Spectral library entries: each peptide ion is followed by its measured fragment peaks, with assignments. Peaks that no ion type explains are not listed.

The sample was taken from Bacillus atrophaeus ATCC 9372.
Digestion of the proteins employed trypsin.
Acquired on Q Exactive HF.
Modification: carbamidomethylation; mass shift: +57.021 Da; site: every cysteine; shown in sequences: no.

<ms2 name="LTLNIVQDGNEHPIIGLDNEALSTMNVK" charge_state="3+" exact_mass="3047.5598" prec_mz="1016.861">
<mass_to_charge>1714.905 1504.766 1393.668 1391.677 1361.189 1334.650 1304.173 1247.619 1221.574 1198.080 1189.574 1134.062 1106.550 1076.541 863.463 792.428 679.344 592.310 555.347 538.325 527.358 442.266 425.242 424.256 360.224 341.217 329.181 310.211 228.134 215.139</mass_to_charge>
<int>667 283 147 580 212 137 214 1000 213 245 464 266 265 340 225 216 328 167 287 212 191 659 152 211 172 270 252 324 587 437</int>
<ion>"b16" "y14" "b26-NH3++" "y13" "y25++" "b12" "y24++" "y23++" "y11" "y22++" "y22-NH3++" "y21++" "y10" "y20++" "y8" "y7" "y6" "y5" "b5" "b5-NH3" "a5" "b4" "b4-NH3" "b4-H2O" "y3" "int LNI" "int TLN" "b3-H2O" "int LN" "b2"</ion>
</ms2>
Match probability: 99%

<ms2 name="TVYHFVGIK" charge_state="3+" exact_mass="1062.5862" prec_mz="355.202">
<mass_to_charge>700.414 563.355 448.195 441.224 432.241 416.287 400.198 350.710 317.217 304.165 301.129 285.134 273.134 257.139 201.123 173.128 147.112 136.075 130.086 129.102 120.081 110.071 86.097 84.081 74.061</mass_to_charge>
<int>158 312 94 40 195 144 46 478 173 89 339 79 121 42 82 1000 340 298 272 304 161 268 239 227 350</int>
<ion>"y6" "y5" "int YHF" "int HFVG" "y7++" "y4" "int VYH" "y6++" "y3" "int FVG" "int YH" "int HF" "int YH-CO" "int HF-CO" "b2" "a2" "y1" "imm Y" "y1-NH3" "y1-H2O" "imm F" "imm H" "imm L/I" "imm K-NH3" "y1++"</ion>
</ms2>
Match probability: 99%

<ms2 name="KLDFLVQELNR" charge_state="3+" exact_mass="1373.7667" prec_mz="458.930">
<mass_to_charge>716.428 659.342 642.322 641.329 617.366 589.368 531.288 504.281 402.247 376.185 357.210 321.171 289.161 272.134 175.119 120.081 102.055 101.071</mass_to_charge>
<int>190 1000 617 178 851 299 824 338 529 259 167 398 263 175 579 610 189 296</int>
<ion>"b6" "y5" "y5-NH3" "y5-H2O" "b5" "a5" "y4" "b4" "y3" "int LDF" "b3" "y5-H2O++" "y2" "y2-NH3" "y1" "imm F" "imm E" "imm Q"</ion>
</ms2>
Match probability: 99%

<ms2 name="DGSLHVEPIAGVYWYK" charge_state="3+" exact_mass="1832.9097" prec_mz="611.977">
<mass_to_charge>1076.534 948.469 886.443 835.389 815.404 738.340 659.316 609.295 510.230 496.254 418.199 409.194 350.149 310.174 159.091 147.112 136.075 130.086 129.102</mass_to_charge>
<int>253 211 873 429 624 1000 658 293 250 285 479 171 237 396 213 253 944 172 709</int>
<ion>"b11" "b9" "y7" "b8" "y6" "b7" "y4" "b6" "b5" "y3" "b8++" "b8-H2O++" "int YW" "y2" "imm W" "y1" "imm Y" "y1-NH3" "y1-H2O"</ion>
</ms2>
Match probability: 99%

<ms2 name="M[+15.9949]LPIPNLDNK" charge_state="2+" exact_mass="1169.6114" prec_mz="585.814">
<mass_to_charge>910.497 813.437 700.361 683.331 440.213 376.182 358.178 350.684 325.185 261.155 261.126 233.131 212.103 211.143 197.128 183.149 147.112 130.086 129.102 104.053 86.097 84.081</mass_to_charge>
<int>367 53 688 69 102 38 28 31 30 65 152 1000 47 76 24 201 31 30 117 44 168 79</int>
<ion>"y8" "y7" "y6" "y6-NH3" "int PNLD" "y3" "b3" "y6++" "int IPN" "y2" "b2" "a2" "int PN" "int LP" "b2-CH4SO" "int LP-CO" "y1" "y1-NH3" "y1-H2O" "imm M" "imm L/I" "imm K-NH3"</ion>
</ms2>
Match probability: 99%